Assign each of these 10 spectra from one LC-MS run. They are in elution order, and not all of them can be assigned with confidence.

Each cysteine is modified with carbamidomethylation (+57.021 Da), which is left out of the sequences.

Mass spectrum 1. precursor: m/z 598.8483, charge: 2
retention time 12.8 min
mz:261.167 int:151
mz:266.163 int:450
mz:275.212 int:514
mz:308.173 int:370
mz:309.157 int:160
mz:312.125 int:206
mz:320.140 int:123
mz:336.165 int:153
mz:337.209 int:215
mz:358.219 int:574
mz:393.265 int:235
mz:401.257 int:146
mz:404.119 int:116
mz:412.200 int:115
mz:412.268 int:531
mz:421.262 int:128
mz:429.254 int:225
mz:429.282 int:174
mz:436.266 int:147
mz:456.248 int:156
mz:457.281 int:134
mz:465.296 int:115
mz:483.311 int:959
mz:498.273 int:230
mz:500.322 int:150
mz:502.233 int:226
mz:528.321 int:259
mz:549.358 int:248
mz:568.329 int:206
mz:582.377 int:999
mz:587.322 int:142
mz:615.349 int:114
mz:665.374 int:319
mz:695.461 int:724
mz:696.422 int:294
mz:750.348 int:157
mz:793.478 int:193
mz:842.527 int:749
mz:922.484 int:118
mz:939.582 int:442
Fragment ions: y2 275.212, y3 412.268, y4 483.311, y5 582.377, y6 695.461, y7 842.527, y8 939.582, b5 502.233, b9 922.484, y4-H2O 465.296, HK internal 266.163, VAH internal 308.173, LVAH internal 421.262, APFL internal 429.254, PFLV internal 457.281, PFLVA internal 528.321
Possible peptides:
1) ADAPFLVAHKK [0.99]
PTMs: none | Calculated monoisotopic mass: 1195.6713 Da | Peptide ends: one end was not made by the enzyme

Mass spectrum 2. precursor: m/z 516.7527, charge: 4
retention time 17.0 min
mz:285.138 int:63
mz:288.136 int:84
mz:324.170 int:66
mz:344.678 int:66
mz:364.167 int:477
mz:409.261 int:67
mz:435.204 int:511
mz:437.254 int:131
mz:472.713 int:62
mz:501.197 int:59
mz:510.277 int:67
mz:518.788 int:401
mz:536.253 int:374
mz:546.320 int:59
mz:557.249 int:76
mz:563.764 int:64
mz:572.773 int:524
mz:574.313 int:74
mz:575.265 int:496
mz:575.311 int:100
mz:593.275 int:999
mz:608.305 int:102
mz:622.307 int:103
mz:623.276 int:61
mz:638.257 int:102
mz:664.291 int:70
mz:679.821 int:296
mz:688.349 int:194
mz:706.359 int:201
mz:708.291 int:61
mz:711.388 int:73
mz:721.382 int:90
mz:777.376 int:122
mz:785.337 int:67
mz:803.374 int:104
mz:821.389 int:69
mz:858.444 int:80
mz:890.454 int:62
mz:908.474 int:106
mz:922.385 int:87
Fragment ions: y3 364.167, y4 435.204, y5 536.253, y6 593.275, y7 706.359, y8 821.389, y11++ 575.265, b4 437.254, b5 574.313, b6 721.382, b7 858.444, b10++ 572.773, b11++ 622.307, b12++ 679.821, y6-H2O++ 288.136, y7-H2O 688.349, y7-H2O++ 344.678, y8-H2O 803.374, b10-H2O++ 563.764, a4 409.261, a5 546.320, HF internal 285.138, SVH internal 324.170
Possible peptides:
1) ISVHHFHGNN[+0.9840]VDLGTACGK [0.55]
2) ISVHHFHGN[+0.9840]NVDLGTACGK [0.35]

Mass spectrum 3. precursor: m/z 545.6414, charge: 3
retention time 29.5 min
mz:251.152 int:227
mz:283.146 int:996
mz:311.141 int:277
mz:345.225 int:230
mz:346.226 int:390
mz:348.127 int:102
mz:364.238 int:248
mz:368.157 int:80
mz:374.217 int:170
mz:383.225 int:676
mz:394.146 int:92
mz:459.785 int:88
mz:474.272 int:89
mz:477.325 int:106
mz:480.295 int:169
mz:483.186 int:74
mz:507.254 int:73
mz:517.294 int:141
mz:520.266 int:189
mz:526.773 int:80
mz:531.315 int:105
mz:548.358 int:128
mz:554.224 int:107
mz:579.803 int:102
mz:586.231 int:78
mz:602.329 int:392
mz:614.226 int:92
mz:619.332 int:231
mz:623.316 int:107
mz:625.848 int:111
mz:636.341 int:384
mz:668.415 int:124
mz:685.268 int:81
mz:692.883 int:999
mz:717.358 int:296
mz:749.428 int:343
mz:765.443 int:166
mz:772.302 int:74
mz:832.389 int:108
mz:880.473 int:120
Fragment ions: y3 345.225, y4 474.272, y5 602.329, y6 717.358, y7 832.389, y10++ 579.803, y11++ 636.341, y12++ 692.883, y13++ 749.428, b2 251.152, b3 364.238, b4 477.325, b5 548.358, b8++ 459.785, b9++ 517.294, b3-H2O 346.226
Possible peptides:
1) HLLLAVRN[+0.9840]DQELGR [0.99]
PTMs: deamidation on N8 | Calculated monoisotopic mass: 1633.8900 Da

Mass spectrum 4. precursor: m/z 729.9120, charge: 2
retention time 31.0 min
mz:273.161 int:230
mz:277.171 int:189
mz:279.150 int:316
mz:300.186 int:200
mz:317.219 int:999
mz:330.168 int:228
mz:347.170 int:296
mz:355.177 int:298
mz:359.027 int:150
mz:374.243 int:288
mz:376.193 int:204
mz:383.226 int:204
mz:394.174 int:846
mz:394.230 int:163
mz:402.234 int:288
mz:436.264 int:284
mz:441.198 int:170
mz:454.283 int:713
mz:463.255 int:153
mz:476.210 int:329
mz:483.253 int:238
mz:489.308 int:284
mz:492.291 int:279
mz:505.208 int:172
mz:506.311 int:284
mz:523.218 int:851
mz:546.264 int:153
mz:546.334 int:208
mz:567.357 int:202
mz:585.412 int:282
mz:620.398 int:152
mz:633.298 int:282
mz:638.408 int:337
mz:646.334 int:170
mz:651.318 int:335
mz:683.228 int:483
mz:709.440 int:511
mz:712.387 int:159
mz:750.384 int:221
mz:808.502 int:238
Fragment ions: y3 317.219, y4 454.283, y5 567.357, y6 638.408, y7 709.440, y8 808.502, b2 279.150, b3 394.174, b4 523.218, b5 651.318, b6 750.384, y3-NH3 300.186, b4-H2O 505.208, b5-H2O 633.298
Possible peptides:
1) [+27.9949]-HLDEKVAALHLGK [0.85]
PTMs: formylation on the N-terminus | Calculated monoisotopic mass: 1457.7991 Da

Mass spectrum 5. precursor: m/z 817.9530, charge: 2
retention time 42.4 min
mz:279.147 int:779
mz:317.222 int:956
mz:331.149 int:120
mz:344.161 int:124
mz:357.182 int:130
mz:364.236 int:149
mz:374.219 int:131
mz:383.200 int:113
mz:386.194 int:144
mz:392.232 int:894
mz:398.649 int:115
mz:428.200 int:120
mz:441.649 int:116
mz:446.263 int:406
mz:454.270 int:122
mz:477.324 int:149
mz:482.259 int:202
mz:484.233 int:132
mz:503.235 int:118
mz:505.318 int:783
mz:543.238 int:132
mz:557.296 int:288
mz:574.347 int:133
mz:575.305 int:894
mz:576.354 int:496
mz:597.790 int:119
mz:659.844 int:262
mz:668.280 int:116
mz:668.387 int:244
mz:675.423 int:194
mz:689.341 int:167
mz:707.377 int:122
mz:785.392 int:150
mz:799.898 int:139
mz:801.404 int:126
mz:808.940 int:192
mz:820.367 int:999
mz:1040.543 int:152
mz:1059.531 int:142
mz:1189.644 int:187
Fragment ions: y3 317.222, y4 446.263, y5 575.305, b2 279.147, b3 392.232, b4 505.318, b5 576.354, b6 675.423, b10 1189.644, b11++ 659.844, y5-H2O 557.296, b3-H2O 374.219, b12-H2O++ 707.377, a3 364.236, a4 477.324, parent-H2O++ 808.940
Possible peptides:
1) [+27.9949]-HLLLAVRNDEELGK [0.75]

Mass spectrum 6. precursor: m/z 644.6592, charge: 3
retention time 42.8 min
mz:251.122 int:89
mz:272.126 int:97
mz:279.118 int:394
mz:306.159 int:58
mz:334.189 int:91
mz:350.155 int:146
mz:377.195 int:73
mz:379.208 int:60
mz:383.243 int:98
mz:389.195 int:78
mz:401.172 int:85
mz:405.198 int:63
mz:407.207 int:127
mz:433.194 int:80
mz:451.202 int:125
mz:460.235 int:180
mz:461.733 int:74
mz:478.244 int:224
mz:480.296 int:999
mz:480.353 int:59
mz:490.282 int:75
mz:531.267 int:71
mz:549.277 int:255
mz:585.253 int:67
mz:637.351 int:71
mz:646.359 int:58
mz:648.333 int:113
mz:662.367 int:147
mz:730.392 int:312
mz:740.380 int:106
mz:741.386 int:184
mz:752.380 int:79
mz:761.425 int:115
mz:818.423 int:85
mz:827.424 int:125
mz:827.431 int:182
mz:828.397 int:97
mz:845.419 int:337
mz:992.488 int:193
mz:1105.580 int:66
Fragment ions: y3 383.243, y4 480.296, y6 730.392, y7 845.419, y8 992.488, y9 1105.580, y13++ 741.386, y15++ 827.424, b2 279.118, b3 350.155, b4 451.202, y7-NH3 828.397, y15-H2O++ 818.423, b4-H2O 433.194, b8-H2O++ 405.198, b9-H2O++ 461.733, a2 251.122, PHA internal 306.159, PHV internal 334.189, PHAA internal 377.195, ATPH internal 407.207, PHAAL internal 490.282, PHAALF internal 637.351
Possible peptides:
1) FMATPHAALFDSYPHVK [0.99]
PTMs: none | Calculated monoisotopic mass: 1930.9400 Da | Peptide ends: one end was not made by the enzyme

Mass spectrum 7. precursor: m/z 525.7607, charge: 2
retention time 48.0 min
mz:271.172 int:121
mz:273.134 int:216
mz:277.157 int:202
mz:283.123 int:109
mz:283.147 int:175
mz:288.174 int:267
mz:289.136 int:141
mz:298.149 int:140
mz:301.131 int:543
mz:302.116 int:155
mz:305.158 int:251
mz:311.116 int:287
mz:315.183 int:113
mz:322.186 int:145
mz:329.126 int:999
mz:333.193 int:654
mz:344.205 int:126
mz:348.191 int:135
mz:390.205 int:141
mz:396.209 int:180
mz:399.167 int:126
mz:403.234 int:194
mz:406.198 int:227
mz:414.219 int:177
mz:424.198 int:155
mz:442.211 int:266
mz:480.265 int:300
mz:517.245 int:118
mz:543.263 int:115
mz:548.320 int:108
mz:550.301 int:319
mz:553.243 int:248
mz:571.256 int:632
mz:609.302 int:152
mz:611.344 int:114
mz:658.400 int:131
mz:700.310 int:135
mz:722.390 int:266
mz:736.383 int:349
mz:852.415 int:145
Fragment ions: y2 333.193, y3 480.265, y4 609.302, y4++ 305.158, y5 722.390, b2 329.126, b3 442.211, b4 571.256, y2-H2O 315.183, b2-H2O 311.116, b3-H2O 424.198, b4-H2O 553.243, b5-H2O 700.310, a2 301.131, a3 414.219, a4 543.263, parent-NH3++ 517.245, YI internal 277.157, IEF internal 390.205, YIE internal 406.198
Possible peptides:
1) [+27.9949]-HYIEFWK [0.90]
PTMs: formylation on the N-terminus | Calculated monoisotopic mass: 1049.4971 Da

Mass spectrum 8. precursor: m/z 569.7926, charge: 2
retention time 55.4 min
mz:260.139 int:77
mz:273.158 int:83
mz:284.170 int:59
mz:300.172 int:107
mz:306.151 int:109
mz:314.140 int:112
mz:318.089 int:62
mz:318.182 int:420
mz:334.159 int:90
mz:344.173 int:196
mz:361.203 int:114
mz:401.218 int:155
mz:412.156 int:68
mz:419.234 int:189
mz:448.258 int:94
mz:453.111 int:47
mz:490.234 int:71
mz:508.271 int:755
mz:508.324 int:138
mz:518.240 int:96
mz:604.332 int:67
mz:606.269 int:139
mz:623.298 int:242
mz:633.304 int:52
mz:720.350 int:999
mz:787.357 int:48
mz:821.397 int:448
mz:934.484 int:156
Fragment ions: y2 361.203, y3 508.271, y4 623.298, y5 720.350, y6 821.397, y7 934.484, b3 318.182, b4 419.234, y2-NH3 344.173, y4-NH3 606.269, b3-H2O 300.172, b4-H2O 401.218, FW internal 334.159
Possible peptides:
1) GFLTPDFWR [0.99]
PTMs: none | Calculated monoisotopic mass: 1137.5607 Da | Peptide ends: one end was not made by the enzyme

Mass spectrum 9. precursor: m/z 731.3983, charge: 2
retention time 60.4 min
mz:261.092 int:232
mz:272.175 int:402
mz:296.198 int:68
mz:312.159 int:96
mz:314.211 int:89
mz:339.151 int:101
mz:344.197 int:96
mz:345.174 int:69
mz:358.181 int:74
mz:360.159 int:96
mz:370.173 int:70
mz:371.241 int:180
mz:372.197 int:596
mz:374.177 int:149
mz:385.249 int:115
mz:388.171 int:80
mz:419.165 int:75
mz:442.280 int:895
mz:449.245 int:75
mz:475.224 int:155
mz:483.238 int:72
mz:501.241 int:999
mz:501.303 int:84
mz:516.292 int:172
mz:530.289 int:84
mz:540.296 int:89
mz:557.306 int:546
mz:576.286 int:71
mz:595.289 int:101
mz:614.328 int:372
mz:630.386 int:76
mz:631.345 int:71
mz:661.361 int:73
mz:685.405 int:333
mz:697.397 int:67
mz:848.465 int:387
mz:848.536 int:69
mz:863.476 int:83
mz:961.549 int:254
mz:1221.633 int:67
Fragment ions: y2 272.175, y3 371.241, y4 442.280, y5 557.306, y6 685.405, y7 848.465, y8 961.549, y10 1221.633, b3 372.197, b4 501.241, b5 614.328, b4-H2O 483.238, a3 344.197, ME internal 261.092, VME internal 360.159, MEL internal 374.177
Possible peptides:
1) [+27.9949]-IVMELYKDAVPR [0.90]
PTMs: formylation on the N-terminus | Calculated monoisotopic mass: 1460.7697 Da

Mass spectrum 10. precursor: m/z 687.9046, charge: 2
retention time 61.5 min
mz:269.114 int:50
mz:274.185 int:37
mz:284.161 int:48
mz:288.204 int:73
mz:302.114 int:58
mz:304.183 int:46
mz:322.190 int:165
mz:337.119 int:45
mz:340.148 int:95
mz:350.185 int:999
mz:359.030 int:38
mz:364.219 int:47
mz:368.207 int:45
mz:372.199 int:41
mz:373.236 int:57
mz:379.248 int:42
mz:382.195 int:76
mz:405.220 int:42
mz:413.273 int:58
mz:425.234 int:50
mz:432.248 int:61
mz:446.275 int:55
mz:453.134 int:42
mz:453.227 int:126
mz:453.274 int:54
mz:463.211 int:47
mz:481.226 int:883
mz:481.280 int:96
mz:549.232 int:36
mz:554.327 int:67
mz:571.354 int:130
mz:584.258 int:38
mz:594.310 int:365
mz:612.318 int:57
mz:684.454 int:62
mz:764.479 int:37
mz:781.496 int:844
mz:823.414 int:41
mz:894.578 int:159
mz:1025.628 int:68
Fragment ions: y2 288.204, y5 571.354, y7 781.496, y8 894.578, y9 1025.628, b3 350.185, b4 481.226, b5 594.310, y5-NH3 554.327, y7-NH3 764.479, b4-H2O 463.211, a3 322.190, a4 453.227, PSV internal 284.161, AHM internal 340.148, HML internal 382.195
Possible peptides:
1) [+27.9949]-IAHMLPLPSVLR [0.35]

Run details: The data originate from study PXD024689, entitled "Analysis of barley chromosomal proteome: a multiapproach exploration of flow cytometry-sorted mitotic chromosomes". The sample was obtained from Hordeum vulgare. The study characterises the proteome of barley mitotic metaphase chromosomes purified by flow cytometric sorting, testing several nuclease-assisted protein extraction and peptide fractionation protocols. Enrichment of chromosomal proteins was assessed against the original root-tip homogenate and the chromosome-depleted fraction. Sample conditions: strain: Morex. Digestion of the proteins employed trypsin. The instrument was maXis.